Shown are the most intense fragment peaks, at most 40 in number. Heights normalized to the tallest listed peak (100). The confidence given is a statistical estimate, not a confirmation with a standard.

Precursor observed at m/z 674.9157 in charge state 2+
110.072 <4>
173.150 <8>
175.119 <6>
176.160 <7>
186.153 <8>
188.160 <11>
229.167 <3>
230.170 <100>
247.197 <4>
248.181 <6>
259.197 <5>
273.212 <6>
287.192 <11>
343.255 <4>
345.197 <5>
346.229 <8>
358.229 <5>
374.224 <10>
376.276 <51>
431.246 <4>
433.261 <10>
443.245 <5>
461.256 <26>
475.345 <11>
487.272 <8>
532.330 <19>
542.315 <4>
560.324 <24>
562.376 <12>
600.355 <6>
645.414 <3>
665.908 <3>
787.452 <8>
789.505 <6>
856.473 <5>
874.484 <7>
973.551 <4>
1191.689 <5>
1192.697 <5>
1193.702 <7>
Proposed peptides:
1. [TMT6plex]-GSSVLNSVK[TMT6plex] (prob. 99%)
Modified residues: a TMT 6/10/11-plex tag on the N-terminus and a TMT 6/10/11-plex tag on K9 | Molecular formula: C53[13C]8H107N13[15N]2O18 | Matched intensity: 74% | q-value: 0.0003 | From protein: Tr-type G domain-containing protein (EHUX00137_LOCUS10795, A0A7S3RYX1) | Organism: Emiliania huxleyi | Neutral mass: 1347.817 Da
Identified fragments: 230.170 whole tag, 259.197 a1, 287.192 b1, 346.229 a2, 374.224 b2, 376.276 y1, 433.261 a3, 443.245 b3-18, 461.256 b3, 475.345 y2, 532.330 a4, 542.315 b4-18, 560.324 b4, 562.376 y3, 665.908 prec-18^2+, 787.452 b6, 789.505 y5, 856.473 b7-18, 874.484 b7, 973.551 b8

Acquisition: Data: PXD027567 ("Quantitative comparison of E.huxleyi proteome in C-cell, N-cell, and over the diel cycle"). The sample is from Emiliania huxleyi. Protease for the digest: trypsin. The spectra come from Q Exactive HF, and fragmentation was by HCD.